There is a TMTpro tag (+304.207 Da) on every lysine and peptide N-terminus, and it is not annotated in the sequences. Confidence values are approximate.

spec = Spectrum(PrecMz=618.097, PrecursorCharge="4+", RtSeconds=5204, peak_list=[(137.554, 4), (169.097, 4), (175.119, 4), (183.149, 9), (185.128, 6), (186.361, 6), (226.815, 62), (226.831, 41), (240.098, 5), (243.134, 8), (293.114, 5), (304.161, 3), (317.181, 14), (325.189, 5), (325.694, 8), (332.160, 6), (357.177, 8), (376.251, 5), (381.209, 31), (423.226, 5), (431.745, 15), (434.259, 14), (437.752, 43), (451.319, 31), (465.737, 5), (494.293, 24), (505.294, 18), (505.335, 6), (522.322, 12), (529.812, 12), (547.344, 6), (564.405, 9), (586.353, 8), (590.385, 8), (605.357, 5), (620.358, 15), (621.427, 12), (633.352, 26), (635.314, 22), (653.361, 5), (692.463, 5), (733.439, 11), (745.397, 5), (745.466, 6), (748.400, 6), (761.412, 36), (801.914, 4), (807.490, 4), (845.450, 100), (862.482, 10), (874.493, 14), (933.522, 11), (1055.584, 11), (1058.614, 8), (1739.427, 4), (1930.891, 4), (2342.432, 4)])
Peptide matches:
* EAQQLLALENPLPLPAYER, 0.99
Mods: only the fixed ones; Monoisotopic mass: 2468.3600 Da; Share of listed intensity explained: 37%; Bonds covered: 12 of 18; Observed mass: 2468.359 Da; Order not fixed by the main ion series: L6-A7, L8-N10, P11-L12, P15-Y17
What each peak is: y7 at 845.45 | b4 at 761.41 | b3 at 633.35 | y5 at 635.31 | b2 at 505.29 | b5 at 874.49 | b1 at 434.26 | y9 at 1055.58 | b7 at 1058.61 | internal LEN at 357.18 | y6 at 748.40 | internal PAY at 332.16 | a3 at 605.36 | internal NPL at 325.19 | y7^2+ at 423.23 | y1 at 175.12 | y2 at 304.16
Probably mixed in: DSILEAIDAGIK, charge 3, m/z 618.37; its peaks: y1 at 451.32 | y2 at 564.41 | b3 at 620.36 | y3 at 621.43 | y4 at 692.46 | b4 at 733.44 | y5 at 807.49 | b5 at 862.48 | b6 at 933.52

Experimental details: The digesting enzyme was trypsin. Note that the instrument was Orbitrap Fusion Lumos.